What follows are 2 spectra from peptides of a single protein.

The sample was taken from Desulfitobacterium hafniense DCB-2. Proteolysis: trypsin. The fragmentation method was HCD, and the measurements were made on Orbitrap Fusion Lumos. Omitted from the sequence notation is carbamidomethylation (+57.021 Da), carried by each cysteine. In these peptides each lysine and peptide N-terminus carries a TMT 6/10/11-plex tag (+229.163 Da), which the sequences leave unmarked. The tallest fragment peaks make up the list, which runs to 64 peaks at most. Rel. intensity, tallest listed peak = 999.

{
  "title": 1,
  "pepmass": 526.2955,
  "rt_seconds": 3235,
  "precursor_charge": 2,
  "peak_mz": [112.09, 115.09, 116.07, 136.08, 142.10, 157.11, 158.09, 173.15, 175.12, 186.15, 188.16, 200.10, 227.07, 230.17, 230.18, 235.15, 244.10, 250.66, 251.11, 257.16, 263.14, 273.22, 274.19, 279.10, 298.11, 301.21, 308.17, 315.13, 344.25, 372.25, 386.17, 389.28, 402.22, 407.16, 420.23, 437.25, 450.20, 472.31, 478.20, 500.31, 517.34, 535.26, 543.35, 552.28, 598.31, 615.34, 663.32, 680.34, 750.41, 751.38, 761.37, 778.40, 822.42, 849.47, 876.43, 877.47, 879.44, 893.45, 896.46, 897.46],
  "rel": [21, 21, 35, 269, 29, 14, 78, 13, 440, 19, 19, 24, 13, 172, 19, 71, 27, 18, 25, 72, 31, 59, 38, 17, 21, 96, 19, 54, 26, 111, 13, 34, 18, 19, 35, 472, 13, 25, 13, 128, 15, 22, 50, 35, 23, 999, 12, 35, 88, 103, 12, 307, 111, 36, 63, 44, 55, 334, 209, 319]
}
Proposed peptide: AAQDYVR, very strong, 99%
Ions assigned: imm. R-NH3 (112.09); imm. Y (136.08); y1-H2O (157.11); y1-NH3 (158.09); y1 (175.12); int(AQ) (200.10); intact tag (230.17); int(YV-CO) (235.15); int(QD) (244.10); int(DY-CO) (251.11); y2-NH3 (257.16); int(YV) (263.14); a1 (273.22); y2 (274.19); int(DY) (279.10); b1 (301.21); int(AQD) (315.13); a2 (344.25); b2 (372.25); int(QDY) (407.16); y3-NH3 (420.23); y3 (437.25); a3 (472.31); int(AQDY) (478.20); b3 (500.31); y4-NH3 (535.26); y4 (552.28); b4-NH3 (598.31); b4 (615.34); y5-NH3 (663.32); y5 (680.34); a5 (750.41); y6 (751.38); b5-NH3 (761.37); b5 (778.40); a6 (849.47); b6 (877.47)

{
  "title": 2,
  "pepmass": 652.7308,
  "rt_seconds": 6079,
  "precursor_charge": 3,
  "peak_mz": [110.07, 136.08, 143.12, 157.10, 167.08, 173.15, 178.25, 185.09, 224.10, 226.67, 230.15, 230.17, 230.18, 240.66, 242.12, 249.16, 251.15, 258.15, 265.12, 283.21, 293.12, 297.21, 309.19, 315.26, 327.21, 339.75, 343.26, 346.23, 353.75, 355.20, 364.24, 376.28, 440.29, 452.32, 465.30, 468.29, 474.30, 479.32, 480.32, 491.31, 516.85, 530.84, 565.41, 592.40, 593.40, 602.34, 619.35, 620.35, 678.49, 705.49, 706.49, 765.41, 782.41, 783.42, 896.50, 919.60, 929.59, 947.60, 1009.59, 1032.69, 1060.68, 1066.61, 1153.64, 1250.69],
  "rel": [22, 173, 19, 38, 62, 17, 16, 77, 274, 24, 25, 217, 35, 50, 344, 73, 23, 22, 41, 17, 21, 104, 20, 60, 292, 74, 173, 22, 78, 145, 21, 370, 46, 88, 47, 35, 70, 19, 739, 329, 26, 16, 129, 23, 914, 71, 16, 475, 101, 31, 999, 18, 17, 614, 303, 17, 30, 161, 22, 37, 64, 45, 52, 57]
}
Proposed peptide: LHLIPSGILYEDK, very strong, 99%
Ions assigned: imm. H (110.07); imm. Y (136.08); int(PS-CO) (157.10); int(PS-H2O) (167.08); int(PS) (185.09); int(PSG-H2O) (224.10); intact tag (230.17); b2^2+ (240.66); int(PSG) (242.12); int(HL) (251.15); int(SGI) (258.15); int(YE-CO) (265.12); int(YE) (293.12); b3^2+ (297.21); a1 (315.26); b1 (343.26); b4^2+ (353.75); int(IPSG) (355.20); int(HLI) (364.24); y1 (376.28); a2 (452.32); b7-H2O^2+ (465.30); int(PSGIL) (468.29); b7^2+ (474.30); b2 (480.32); y2 (491.31); b8^2+ (530.84); a3 (565.41); b3 (593.40); y3-H2O (602.34); y3 (620.35); a4 (678.49); b4 (706.49); y4-H2O (765.41); y4 (783.42); y5 (896.50); a7 (919.60); b7-H2O (929.59); b7 (947.60); y6 (1009.59); a8 (1032.69); b8 (1060.68); y7 (1066.61); y8 (1153.64); y9 (1250.69)

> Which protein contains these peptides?
Adenylosuccinate synthetase (purA, B8G0I5).

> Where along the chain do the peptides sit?
LHLIPSGILYEDK (52-64), AAQDYVR (392-398).

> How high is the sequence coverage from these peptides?
5% of the protein: 20 of 427 residues.